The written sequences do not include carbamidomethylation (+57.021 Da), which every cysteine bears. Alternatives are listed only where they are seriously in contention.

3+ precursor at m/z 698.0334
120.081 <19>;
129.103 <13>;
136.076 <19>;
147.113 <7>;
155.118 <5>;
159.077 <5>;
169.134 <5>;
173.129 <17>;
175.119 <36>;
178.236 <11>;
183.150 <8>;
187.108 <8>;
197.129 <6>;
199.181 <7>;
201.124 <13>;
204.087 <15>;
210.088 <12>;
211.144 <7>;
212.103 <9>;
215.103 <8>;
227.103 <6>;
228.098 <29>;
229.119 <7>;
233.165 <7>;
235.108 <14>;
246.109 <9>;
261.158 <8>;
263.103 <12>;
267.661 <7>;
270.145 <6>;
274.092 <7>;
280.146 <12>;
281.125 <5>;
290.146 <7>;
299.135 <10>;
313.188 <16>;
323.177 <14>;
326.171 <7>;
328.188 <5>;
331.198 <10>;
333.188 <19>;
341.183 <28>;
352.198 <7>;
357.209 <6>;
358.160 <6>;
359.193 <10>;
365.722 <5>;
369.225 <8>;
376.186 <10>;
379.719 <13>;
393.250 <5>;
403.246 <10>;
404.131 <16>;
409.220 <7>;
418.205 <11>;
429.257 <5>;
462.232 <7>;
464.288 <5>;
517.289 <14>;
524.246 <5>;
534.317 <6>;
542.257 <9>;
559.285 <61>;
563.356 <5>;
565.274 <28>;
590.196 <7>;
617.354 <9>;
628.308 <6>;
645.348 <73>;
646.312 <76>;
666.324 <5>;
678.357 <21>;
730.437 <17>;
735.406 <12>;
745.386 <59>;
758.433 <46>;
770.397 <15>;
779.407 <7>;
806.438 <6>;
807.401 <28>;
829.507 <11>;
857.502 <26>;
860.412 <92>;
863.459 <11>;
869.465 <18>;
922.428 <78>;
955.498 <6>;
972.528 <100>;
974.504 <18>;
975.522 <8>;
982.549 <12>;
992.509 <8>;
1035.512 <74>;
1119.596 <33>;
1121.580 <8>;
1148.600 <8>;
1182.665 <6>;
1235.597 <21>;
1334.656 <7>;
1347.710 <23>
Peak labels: 175.12: y1 +R, 333.19: y3 +GT, 462.23: y4 +E, 559.29: y5 +P, 280.15: y5(2+), 646.31: y6 +S, 745.39: y7 +V, 860.41: y8 +D, 1235.60: y11 +DFL, 1334.66: y12 +V, 403.25: b3 +RFV, 517.29: b4 +N, 645.35: b5 +Q, 323.18: b5(2+), 758.43: b6 +I, 379.72: b6(2+), 857.50: b7 +V, 429.26: b7(2+), 972.53: b8 +D, 1119.60: b9 +F, 1347.71: b11 +LD, 542.26: y5-NH3, 779.41: y14-H2O(2+), 955.50: b8-NH3, 617.35: a5, 730.44: a6, 829.51: a7, 159.08: int. GT, 187.11: int. VS, 201.12: int. LD-CO, 215.10: int. VD, 227.10: int. PE, 229.12: int. LD, 233.17: int. FL-CO, 235.11: int. DF-CO, 261.16: int. FL, 263.10: int. DF, 328.19: int. IVD, 376.19: int. DFL, 120.08: imm F
Peptide call: RFVNQIVDFLDVSPEGTR
Probability correct: 99%
Could also be: none found
Molecular formula: C93H146N26O29
Calculated mass: 2091.0749 Da
Precursor mass error: +1.7 ppm
Matched intensity: 55%
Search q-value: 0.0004
Protein match: Matrilin-4 (MATN4, O95460)
Organism: Homo sapiens
Residues the ladder does not order: R1-V3, G16-T17

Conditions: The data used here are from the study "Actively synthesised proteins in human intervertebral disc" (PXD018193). Source species: Homo sapiens. Sample conditions: material: nucleus pulposus; clinical group: adolescent idiopathic scoliosis (young, non-degenerated); treatment: ex vivo explant culture with heavy arginine and lysine in hypoxia (1% oxygen); time: 7 days; medium: arginine- and lysine-free alpha-MEM with 10% dialysed FBS, Arg6 and Lys4. The protein sample was treated with trypsin for digestion. The peptide ions were fragmented by HCD; the mass spectrometer was Orbitrap Fusion Lumos.